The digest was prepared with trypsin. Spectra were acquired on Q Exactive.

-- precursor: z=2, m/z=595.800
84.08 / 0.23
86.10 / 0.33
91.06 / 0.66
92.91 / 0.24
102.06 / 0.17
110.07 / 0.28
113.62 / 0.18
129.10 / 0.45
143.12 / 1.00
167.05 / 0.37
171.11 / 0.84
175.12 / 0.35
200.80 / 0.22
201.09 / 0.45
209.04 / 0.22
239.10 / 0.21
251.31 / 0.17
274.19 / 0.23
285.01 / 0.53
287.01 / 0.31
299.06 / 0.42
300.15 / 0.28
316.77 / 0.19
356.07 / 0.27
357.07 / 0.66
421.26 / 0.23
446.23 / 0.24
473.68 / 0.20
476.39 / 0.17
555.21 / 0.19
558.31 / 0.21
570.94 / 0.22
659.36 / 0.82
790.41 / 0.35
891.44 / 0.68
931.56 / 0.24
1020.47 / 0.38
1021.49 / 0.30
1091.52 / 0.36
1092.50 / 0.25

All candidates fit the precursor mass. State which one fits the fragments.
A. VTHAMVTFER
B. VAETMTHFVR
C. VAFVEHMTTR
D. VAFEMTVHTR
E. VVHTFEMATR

Answer: B
For the b and y ions, the match counts are 2 for A, 12 for B, 4 for C, 4 for D and 2 for E.

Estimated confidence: 99%
Annotated peaks:
imm. E 102.06
imm. H 110.07
a2 143.12
b2 171.11
y1 175.12
AE internal 201.09
y2 274.19
b3 300.15
y3 421.26
y7++ 446.23
y4 558.31
y5 659.36
y6 790.41
y7 891.44
y8 1020.47
y9 1091.52